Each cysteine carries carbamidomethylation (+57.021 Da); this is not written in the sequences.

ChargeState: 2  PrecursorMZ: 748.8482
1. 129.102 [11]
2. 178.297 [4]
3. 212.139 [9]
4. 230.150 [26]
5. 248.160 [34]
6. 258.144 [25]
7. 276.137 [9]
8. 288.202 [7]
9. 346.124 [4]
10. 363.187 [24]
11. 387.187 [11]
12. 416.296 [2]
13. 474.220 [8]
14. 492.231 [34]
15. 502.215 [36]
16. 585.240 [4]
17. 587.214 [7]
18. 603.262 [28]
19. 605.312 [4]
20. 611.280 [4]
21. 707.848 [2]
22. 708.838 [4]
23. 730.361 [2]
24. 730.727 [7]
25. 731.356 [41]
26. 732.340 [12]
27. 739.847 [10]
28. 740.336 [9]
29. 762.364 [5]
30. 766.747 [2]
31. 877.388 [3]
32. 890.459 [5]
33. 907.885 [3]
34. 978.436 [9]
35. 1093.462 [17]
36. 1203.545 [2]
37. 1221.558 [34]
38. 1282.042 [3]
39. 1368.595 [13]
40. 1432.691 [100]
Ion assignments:
ion	m/z
y2 +IR	288.20
y6	762.36
y7 +D	877.39
y8 +T	978.44
y9 +D	1093.46
y10 +K	1221.56
y10 2+	611.28
y11 +M[Oxidation]	1368.60
b2 +KM[Oxidation]	276.14
y10-H2O	1203.55
b2-CH4SO	212.14
precursor-H2O 2+	739.85
precursor-NH3 2+	740.34
int(SEE)	346.12
Top candidate: KM[Oxidation]KDTDSEEEIR, almost certain
Mods: oxidation on M2 | Theoretical neutral mass: 1495.6824 Da | Mass error: -0.4 ppm | Explained intensity: 24% | Cleavages seen: 7 of 11 | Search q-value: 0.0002 | Order not shown by the fragments: S7-E10, I11-R12

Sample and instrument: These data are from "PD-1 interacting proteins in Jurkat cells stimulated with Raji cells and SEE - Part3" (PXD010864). The sample was sourced from Homo sapiens. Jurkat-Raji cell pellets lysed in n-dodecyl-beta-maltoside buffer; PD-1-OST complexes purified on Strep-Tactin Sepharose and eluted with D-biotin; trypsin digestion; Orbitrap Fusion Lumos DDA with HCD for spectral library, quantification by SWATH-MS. Experimental condition: strain: Jurkat T cells with Raji B cells; material: cell lysate; extract: Strep-Tactin affinity purification of PD-1 complexes. Enzymatic digestion was performed using trypsin. Mass spectrometer: Orbitrap Fusion Lumos. Where isotope peaks gave a fragment's charge, it was converted to its singly charged m/z.